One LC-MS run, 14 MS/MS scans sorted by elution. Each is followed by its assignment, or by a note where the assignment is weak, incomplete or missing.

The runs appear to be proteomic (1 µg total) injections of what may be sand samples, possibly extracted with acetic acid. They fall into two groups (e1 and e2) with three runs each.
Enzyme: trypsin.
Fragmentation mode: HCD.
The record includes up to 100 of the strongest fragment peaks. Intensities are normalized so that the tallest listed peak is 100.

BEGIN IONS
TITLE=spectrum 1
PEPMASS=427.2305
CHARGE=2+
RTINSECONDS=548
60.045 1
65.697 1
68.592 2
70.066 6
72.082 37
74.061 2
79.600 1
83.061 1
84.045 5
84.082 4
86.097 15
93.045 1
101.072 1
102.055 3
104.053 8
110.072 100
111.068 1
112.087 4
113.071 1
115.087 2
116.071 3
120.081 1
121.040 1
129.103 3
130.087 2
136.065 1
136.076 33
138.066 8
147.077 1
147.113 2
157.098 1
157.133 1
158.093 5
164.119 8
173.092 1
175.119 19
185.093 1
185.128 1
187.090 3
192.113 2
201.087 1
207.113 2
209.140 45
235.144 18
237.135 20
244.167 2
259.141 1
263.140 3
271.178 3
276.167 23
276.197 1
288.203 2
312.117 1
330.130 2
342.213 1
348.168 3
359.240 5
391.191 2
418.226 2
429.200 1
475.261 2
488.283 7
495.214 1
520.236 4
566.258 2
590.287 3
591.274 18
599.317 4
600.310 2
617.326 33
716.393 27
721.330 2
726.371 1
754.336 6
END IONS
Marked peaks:
immonium H: 110.072
a2: 209.140
immonium V: 72.082
y5: 617.326
y6: 716.393
b2: 237.135
y1: 175.119
immonium L/I: 86.097
y4: 488.283
y3: 359.240
y1-17: 158.093
immonium E-18: 84.045
y5-18: 599.317
immonium R-17: 112.087
immonium E: 102.055
b3-18: 348.168
y2-17: 271.178
internal EEA: 330.130
b5: 566.258
y2: 288.203
prec-18(2+): 418.226
internal AL: 185.128
internal VEEA: 429.200
internal EEA-18: 312.117
internal EA-28: 173.092
internal EA: 201.087
y3-17: 342.213
internal AL-28: 157.133
Match: HVEEALR
Confidence: 99%

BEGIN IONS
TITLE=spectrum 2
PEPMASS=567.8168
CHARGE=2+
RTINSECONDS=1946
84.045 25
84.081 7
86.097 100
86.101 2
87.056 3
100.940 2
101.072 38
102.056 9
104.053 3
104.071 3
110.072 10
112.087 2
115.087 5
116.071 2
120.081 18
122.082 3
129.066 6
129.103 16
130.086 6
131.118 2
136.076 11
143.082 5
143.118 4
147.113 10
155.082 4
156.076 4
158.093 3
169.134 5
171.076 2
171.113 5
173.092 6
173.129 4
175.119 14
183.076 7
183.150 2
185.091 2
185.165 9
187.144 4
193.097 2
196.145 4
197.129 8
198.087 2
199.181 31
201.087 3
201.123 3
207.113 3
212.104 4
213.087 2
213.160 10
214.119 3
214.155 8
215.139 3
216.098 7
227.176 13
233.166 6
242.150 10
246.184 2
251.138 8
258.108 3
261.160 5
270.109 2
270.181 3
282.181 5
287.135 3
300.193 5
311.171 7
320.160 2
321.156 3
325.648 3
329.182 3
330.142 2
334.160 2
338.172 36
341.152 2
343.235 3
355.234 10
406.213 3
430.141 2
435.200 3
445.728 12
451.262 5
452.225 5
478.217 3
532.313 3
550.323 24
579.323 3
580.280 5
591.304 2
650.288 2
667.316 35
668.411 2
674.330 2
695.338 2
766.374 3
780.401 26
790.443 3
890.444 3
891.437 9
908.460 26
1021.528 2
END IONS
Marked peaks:
immonium L/I: 86.097
immonium Q: 101.072
y5: 667.316
a2: 199.181
y6: 780.401
y7: 908.460
immonium Q-17: 84.045
y1: 175.119
b2: 227.176
y7-18(2+): 445.728
immonium Y: 136.076
b3: 355.234
internal LQ: 242.150
y7-17: 891.437
internal LQ-28: 214.155
internal SQ: 216.098
internal QIS-18: 311.171
y4: 580.280
y3: 452.225
internal IS-28: 173.129
internal IS: 201.123
y5-17(2+): 325.648
immonium N: 87.056
y1-17: 158.093
y7-18: 890.444
y3-17: 435.200
y2-17: 321.156
internal QIS: 329.182
internal SQN: 330.142
y5(2+): 334.160
y5-17: 650.288
immonium R-17: 112.087
internal SQ-18: 198.087
Match: LLQISQNYR
Confidence: 99%

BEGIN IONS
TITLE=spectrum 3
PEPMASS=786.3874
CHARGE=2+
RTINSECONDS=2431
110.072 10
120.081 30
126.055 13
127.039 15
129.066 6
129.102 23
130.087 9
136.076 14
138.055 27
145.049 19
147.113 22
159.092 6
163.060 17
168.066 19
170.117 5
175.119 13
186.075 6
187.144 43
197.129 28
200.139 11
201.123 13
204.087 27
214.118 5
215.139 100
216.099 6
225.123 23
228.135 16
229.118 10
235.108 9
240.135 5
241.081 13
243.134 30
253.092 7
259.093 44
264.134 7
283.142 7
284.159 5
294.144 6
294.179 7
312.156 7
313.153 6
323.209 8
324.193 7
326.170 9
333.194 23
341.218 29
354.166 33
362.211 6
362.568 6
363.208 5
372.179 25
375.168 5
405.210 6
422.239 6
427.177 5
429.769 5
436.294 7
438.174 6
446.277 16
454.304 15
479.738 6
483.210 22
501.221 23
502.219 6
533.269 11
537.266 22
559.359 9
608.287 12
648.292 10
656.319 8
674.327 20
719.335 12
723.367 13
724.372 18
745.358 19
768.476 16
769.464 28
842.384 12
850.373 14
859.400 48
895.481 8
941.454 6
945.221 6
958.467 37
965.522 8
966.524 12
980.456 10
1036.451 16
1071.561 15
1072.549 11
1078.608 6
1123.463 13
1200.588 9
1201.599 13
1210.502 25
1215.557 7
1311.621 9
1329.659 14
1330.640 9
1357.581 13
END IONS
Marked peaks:
a2: 215.139
y7: 859.400
y8: 958.467
b3-18: 354.166
immonium F: 120.081
b2: 243.134
b3: 372.179
b4: 501.221
y1-18: 129.102
b2-18: 225.123
y4: 537.266
y1: 147.113
b4-18: 483.210
y5: 674.327
y6: 745.358
y9: 1071.561
y11: 1329.659
y10 13C: 1201.599
y7-17: 842.384
immonium H: 110.072
y10: 1200.588
y11-18: 1311.621
y1-17: 130.087
y5-18: 656.319
y2: 294.179
y3-17: 405.210
y3: 422.239
internal NAHD: 438.174
y8(2+): 479.738
y8-17: 941.454
Match: EIEELVNAHDQFK
Confidence: 99%

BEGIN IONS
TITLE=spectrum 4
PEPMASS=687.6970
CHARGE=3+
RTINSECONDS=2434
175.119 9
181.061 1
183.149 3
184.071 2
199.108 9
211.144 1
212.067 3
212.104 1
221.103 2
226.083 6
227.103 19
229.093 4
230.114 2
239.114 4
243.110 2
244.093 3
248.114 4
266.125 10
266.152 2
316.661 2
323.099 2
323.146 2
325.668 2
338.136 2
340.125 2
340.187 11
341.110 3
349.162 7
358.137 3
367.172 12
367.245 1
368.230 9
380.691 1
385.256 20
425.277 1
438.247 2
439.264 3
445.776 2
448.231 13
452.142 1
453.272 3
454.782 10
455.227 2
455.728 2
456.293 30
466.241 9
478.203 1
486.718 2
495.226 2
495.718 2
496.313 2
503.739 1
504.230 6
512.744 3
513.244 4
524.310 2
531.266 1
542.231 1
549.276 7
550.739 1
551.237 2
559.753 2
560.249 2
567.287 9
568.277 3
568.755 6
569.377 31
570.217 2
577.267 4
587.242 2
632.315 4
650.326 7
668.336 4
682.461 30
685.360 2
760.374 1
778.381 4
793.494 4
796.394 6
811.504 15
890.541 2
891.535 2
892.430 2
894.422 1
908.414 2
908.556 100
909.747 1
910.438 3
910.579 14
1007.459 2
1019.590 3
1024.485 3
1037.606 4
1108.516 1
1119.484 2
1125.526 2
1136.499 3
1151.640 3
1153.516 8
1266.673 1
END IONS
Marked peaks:
y8: 908.556
y5: 569.377
y6: 682.461
y4: 456.293
y3: 385.256
internal EP: 227.103
y7: 811.504
b5-18: 448.231
b4: 367.172
internal PEL: 340.187
y8(2+): 454.782
b3: 266.125
b6: 567.287
b5: 466.241
internal EP-28: 199.108
y1: 175.119
y3-17: 368.230
b11: 1153.516
b4-18: 349.162
b6-18: 549.276
b7-18: 650.326
b11-17(2+): 568.755
b8: 796.394
b10-17(2+): 504.230
internal NE-18: 226.083
b11(2+): 577.267
b8-18: 778.381
b3-18: 248.114
y9: 1037.606
b7: 668.336
internal NN: 229.093
internal HT: 239.114
y7-18: 793.494
b10(2+) 13C: 513.244
y10: 1151.640
b10(2+): 512.744
b10: 1024.485
internal NNE: 358.137
b9: 910.438
y9-18: 1019.590
internal NE: 244.093
internal PL-28: 183.149
y4-17: 439.264
b11-17: 1136.499
internal PELL: 453.272
internal PELLA: 524.310
internal TQ: 230.114
a5: 438.247
b10-17: 1007.459
y8-18(2+): 445.776
internal QN: 243.110
b9-18: 892.430
internal HT-18: 221.103
internal NNE-18: 340.125
y8-17: 891.535
a11: 1125.526
b7-18(2+): 325.668
y8-18: 890.541
b10-18(2+): 503.739
internal PL: 211.144
internal TQ-18: 212.104
y3-18: 367.245
Match: GAHTVTTQNNEPELLAPLR
Confidence: 99%

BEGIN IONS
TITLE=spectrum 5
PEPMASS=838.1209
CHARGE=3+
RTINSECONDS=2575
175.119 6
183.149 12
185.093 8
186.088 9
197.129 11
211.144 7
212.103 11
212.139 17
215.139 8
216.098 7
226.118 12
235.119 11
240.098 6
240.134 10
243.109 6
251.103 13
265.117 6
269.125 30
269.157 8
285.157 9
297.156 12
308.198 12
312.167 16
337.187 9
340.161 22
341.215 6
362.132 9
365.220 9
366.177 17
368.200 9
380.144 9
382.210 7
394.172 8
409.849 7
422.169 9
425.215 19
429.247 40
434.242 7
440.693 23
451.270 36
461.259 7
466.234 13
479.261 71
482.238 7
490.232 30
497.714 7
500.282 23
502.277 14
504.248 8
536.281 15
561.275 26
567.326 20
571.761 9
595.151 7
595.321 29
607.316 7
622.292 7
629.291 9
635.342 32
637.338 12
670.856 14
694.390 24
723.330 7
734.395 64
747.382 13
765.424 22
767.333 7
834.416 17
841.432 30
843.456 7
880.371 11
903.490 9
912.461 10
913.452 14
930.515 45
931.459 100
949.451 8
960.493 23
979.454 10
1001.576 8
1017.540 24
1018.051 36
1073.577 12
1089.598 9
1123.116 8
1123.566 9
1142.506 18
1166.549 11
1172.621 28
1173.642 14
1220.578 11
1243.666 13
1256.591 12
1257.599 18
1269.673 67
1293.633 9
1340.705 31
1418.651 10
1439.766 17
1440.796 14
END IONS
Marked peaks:
b6: 479.261
y14: 1269.673
y7: 734.395
y9: 930.515
y4: 429.247
a6: 451.270
y14(2+): 635.342
b16: 1340.705
b4: 269.125
b14: 1172.621
y23(2+): 1017.540
b12: 960.493
y5: 500.282
internal PGGGA: 340.161
internal PGAAQ: 425.215
y16: 1439.766
b5: 366.177
y15(2+): 670.856
internal PVPHA: 502.277
b15: 1243.666
b13: 1073.577
y6: 637.338
internal PGA: 226.118
internal PGAA: 297.156
internal PPL: 308.198
internal GGP: 212.103
internal APA: 240.134
internal GPPL: 365.220
internal GGA: 186.088
b6-18: 461.259
internal PGAAQG: 482.238
internal GGGA: 243.109
Match: GGGPPLPGAAQGIVAPGGGAPVPHAPANK
Confidence: 90%

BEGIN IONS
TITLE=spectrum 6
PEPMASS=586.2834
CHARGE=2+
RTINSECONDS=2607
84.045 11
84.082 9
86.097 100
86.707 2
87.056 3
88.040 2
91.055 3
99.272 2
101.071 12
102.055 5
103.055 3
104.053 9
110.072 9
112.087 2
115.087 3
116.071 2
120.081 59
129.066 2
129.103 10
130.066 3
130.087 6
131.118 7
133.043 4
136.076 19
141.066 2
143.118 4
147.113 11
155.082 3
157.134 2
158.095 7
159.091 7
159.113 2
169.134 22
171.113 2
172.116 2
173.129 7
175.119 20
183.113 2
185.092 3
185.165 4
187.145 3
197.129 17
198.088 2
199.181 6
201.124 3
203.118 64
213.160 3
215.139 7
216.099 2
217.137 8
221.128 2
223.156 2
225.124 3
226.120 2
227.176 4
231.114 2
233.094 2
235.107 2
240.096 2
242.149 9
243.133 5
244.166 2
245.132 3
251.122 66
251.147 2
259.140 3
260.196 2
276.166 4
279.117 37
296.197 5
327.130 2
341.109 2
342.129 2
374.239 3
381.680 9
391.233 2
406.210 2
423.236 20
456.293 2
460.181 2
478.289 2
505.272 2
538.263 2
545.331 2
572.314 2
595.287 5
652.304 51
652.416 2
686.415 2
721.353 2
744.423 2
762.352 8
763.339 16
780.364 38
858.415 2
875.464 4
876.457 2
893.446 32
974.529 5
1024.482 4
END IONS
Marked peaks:
immonium L/I: 86.097
a2: 251.122
immonium F: 120.081
y7: 780.364
b2: 279.117
y8: 893.446
y1: 175.119
y7-17: 763.339
internal GA-28: 101.071
y7-18(2+): 381.680
immonium M: 104.053
immonium K-17: 84.082
internal ML-28: 217.137
y7-18: 762.352
y1-17: 158.095
y9: 1024.482
internal ML: 245.132
immonium R-17: 112.087
internal GAS: 216.099
internal GAS-18: 198.088
internal GA: 129.066
immonium D: 88.040
y4: 505.272
Match: FMLM(ox)GASKDR
Confidence: 95%

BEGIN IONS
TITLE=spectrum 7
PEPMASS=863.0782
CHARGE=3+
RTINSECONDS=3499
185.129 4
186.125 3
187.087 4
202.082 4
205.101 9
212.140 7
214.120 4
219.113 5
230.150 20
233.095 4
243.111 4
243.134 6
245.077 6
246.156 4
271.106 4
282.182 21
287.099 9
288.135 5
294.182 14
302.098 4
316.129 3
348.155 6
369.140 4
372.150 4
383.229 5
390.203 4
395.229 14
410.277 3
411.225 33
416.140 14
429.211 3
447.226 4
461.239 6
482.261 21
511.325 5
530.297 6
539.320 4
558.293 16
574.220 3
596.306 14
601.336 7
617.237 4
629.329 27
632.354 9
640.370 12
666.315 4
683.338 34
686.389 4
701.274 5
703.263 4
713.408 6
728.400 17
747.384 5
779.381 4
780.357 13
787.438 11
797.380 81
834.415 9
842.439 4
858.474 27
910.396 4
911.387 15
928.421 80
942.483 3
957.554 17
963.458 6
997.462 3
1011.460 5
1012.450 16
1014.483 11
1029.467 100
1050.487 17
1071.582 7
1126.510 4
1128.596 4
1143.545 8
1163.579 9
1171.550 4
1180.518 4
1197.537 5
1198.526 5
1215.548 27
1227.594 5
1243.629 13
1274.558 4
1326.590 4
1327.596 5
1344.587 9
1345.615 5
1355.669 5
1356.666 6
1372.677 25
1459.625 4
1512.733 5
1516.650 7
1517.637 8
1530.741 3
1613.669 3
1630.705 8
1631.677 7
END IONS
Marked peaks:
y9: 1029.467
y7: 797.380
y8: 928.421
y6: 683.338
internal PALE: 411.225
y10: 1215.548
internal PALEFA: 629.329
b8: 858.474
b13: 1372.677
y4: 482.261
internal PAL: 282.182
b2: 230.150
b9: 957.554
y9-17: 1012.450
internal PALEF: 558.293
y8-17: 911.387
internal NGDE: 416.140
y3: 395.229
y2: 294.182
y5: 596.306
y7-17: 780.357
b12: 1243.629
b6: 640.370
b7: 787.438
y11: 1344.587
internal NGD: 287.099
internal TM-28: 205.101
b2-18: 212.140
y13: 1516.650
b10: 1071.582
internal EFA: 348.155
internal DE: 245.077
internal ALEF: 461.239
internal LE: 243.134
y11-18 13C: 1327.596
y10-17: 1198.526
y9-18: 1011.460
b5: 511.325
internal WT: 288.135
y10-18: 1197.537
internal FA: 219.113
y11-18: 1326.590
internal VN: 214.120
b11: 1128.596
internal AL: 185.129
internal TM: 233.095
internal NS: 202.082
y6-17: 666.315
y12: 1459.625
internal LEF: 390.203
internal GDE: 302.098
internal EFAV: 447.226
internal VN-28: 186.125
y14-17: 1613.669
internal KPAL: 410.277
internal EW: 316.129
Match: TKPALEFAVNGDEWTMNSNSTFK
Confidence: 99%

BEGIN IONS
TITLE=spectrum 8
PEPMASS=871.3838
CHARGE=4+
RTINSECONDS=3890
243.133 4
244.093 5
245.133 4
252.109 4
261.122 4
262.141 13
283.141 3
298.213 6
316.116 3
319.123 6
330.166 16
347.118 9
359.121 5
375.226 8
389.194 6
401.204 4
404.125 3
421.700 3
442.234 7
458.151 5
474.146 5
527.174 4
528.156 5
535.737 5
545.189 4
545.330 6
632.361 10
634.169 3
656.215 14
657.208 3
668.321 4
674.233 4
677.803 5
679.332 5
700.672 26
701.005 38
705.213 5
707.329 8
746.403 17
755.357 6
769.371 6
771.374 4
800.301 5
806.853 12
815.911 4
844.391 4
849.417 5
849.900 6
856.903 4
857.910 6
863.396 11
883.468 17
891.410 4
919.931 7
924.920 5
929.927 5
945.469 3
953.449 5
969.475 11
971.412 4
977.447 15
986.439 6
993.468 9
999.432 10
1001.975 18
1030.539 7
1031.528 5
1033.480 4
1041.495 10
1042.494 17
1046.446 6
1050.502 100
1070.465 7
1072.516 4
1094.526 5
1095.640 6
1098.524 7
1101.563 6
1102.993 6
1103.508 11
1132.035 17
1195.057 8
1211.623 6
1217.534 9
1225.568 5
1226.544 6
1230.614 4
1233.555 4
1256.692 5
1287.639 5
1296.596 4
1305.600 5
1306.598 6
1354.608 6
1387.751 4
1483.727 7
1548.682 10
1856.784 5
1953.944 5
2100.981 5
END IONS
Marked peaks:
y19(2+): 1050.502
y19(3+) 13C: 701.005
y19(3+): 700.672
y18(2+): 1001.975
y8: 883.468
y7: 746.403
y20(2+): 1132.035
b3: 330.166
y2: 262.141
y6: 632.361
y19-18(2+): 1041.495
y18-17(2+): 993.468
y3: 375.226
y8(2+): 442.234
y9: 1030.539
y10: 1101.563
internal PPGH: 389.194
y5: 545.330
y17(2+): 953.449
internal DNE: 359.121
internal DDNE: 474.146
y11: 1230.614
y18(3+): 668.321
b4: 401.204
internal GHG: 252.109
internal EAD: 316.116
internal NEC(cam): 404.125
Match: SLEADDNEC(cam)WYPPGHGNFYEAFHNSGLLDK
Confidence: 99%

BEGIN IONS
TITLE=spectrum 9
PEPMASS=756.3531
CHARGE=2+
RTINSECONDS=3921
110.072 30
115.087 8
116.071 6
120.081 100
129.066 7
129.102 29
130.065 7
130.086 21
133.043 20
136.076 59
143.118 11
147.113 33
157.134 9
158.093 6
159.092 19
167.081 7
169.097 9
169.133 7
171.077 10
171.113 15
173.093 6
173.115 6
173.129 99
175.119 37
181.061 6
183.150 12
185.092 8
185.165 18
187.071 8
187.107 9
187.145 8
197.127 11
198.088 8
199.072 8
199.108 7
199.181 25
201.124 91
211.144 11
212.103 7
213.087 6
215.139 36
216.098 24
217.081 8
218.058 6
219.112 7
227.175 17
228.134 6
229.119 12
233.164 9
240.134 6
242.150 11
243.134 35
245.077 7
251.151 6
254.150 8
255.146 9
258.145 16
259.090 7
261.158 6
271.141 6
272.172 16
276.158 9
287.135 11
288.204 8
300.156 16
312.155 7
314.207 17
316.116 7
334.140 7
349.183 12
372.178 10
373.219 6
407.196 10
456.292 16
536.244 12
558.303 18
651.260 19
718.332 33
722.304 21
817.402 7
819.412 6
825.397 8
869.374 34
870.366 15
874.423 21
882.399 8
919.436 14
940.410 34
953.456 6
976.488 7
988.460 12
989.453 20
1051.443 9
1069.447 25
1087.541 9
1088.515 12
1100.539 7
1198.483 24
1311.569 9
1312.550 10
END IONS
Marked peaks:
immonium F: 120.081
a2: 173.129
b2: 201.124
y7: 869.374
y8: 940.410
y1: 147.113
y1-18: 129.102
y9: 1069.447
y10: 1198.483
y1-17: 130.086
y6: 722.304
y5: 651.260
b3: 314.207
y2-18: 258.145
y4: 536.244
internal LEE: 372.178
y3: 407.196
y11: 1311.569
y9-18: 1051.443
y2: 276.158
internal FAD: 334.140
internal ADE: 316.116
Match: SLLEEAFADEMEK
Confidence: 99%

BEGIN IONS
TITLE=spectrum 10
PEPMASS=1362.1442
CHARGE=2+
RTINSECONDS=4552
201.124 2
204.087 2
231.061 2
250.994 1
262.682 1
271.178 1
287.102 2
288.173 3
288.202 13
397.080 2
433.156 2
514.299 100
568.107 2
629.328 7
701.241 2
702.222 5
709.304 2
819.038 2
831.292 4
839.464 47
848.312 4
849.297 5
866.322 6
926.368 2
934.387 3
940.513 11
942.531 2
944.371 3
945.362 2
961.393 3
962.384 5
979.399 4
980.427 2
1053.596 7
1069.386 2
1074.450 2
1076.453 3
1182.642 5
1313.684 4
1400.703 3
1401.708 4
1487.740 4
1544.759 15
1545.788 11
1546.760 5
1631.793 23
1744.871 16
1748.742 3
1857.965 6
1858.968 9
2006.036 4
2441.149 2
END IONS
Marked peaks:
y4: 514.299
y7: 839.464
y15: 1631.793
y16: 1744.871
y14: 1544.759
y2: 288.202
y8: 940.513
y17 13C: 1858.968
y5: 629.328
y9: 1053.596
y17: 1857.965
b8: 866.322
y10: 1182.642
b9-17: 962.384
b7-17: 702.222
b8-17: 849.297
b8-18: 848.312
b9: 979.399
y11: 1313.684
y13: 1487.740
y12 13C: 1401.708
b9-18: 961.393
y12: 1400.703
b4: 433.156
b7-18: 701.241
internal LS: 201.124
internal DD: 231.061
internal DGN: 287.102
y2-17: 271.178
Match: TTDDDGNFLLSGSSMELTPIDPELR
Confidence: 99%

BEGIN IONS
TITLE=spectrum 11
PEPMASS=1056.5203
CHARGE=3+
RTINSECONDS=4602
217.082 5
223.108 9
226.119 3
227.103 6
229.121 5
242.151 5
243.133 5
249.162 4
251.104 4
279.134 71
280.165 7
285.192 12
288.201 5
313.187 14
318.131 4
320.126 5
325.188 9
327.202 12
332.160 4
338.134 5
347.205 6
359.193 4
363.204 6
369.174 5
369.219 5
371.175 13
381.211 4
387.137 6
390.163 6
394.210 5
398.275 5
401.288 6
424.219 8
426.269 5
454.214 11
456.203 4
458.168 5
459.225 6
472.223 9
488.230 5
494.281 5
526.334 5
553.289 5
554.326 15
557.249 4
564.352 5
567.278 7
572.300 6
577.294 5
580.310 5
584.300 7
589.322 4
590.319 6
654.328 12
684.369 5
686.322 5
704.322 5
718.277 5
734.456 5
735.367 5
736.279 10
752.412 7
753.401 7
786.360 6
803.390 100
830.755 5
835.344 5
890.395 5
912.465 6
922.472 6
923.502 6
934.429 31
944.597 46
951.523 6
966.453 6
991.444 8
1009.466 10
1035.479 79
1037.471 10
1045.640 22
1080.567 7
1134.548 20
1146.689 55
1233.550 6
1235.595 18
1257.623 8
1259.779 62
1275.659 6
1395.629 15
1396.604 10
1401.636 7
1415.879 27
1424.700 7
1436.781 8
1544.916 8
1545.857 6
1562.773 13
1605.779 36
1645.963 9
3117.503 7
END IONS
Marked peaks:
y7: 803.390
y9: 1035.479
y8: 934.429
y10: 1134.548
y11: 1235.595
y12: 1395.629
b6: 554.326
b4: 313.187
b15: 1562.773
internal PLC(cam): 371.175
a4: 285.192
internal GGVI: 327.202
internal TPLC(cam): 472.223
b13: 1275.659
y4-17: 459.225
y7-17: 786.360
y3: 347.205
b5: 426.269
a5: 398.275
a6: 526.334
y5: 577.294
Match: VGGVIQPTSTTSFWTPLC(cam)TVTMPETEATR
Confidence: 90%

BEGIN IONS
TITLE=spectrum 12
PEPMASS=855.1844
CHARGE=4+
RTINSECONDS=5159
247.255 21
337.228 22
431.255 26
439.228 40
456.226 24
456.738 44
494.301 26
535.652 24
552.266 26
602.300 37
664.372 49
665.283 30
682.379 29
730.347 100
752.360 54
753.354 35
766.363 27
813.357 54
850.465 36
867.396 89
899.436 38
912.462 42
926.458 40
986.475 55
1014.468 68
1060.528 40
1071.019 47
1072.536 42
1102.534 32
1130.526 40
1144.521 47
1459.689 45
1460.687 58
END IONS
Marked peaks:
y13(2+): 730.347
y13 13C: 1460.687
y8: 986.475
y6: 752.360
y10: 1144.521
y20(2+): 1071.019
y13: 1459.689
b8-18: 912.462
internal PVQN: 439.228
y7: 899.436
internal PPLSV: 494.301
Match: SIPVQNYQISFPPLSVSTPAFGTSFFENSQK
Confidence: 60%

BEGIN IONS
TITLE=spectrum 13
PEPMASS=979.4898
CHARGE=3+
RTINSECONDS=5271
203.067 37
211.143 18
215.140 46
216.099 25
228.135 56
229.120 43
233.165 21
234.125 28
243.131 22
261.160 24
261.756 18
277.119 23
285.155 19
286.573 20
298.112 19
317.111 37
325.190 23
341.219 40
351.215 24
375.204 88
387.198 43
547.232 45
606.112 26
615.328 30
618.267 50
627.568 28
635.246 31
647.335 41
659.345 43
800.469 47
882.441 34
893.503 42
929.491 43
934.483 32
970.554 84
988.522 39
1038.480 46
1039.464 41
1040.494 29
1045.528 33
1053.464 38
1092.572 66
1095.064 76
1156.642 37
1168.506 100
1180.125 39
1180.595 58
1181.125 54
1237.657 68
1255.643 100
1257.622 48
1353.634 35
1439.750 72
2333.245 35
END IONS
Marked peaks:
y11: 1255.643
y20(2+): 1095.064
y13: 1439.750
y10: 1092.572
internal GGL: 228.135
y8: 800.469
y9: 929.491
internal GGLI: 341.219
y22(2+): 1180.125
b3: 317.111
b2: 203.067
y19(2+): 1045.528
b6: 635.246
internal NGI: 285.155
Match: DSNFNGIVDLVEGHALYYEGEGGLIVR
Confidence: 90%

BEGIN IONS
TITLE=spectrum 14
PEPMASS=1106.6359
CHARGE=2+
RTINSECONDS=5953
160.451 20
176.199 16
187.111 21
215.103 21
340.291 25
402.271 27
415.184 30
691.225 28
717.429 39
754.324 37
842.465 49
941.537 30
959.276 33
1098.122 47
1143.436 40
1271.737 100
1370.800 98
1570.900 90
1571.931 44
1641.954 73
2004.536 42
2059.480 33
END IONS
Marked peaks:
y11: 1271.737
y12: 1370.800
y14: 1570.900
y15: 1641.954
b8: 842.465
prec-17(2+): 1098.122
y6: 717.429
b9: 941.537
internal DDLA: 415.184
internal VD: 215.103
Match: KVDDLASLVAELQLQLSTLR
Confidence: 90%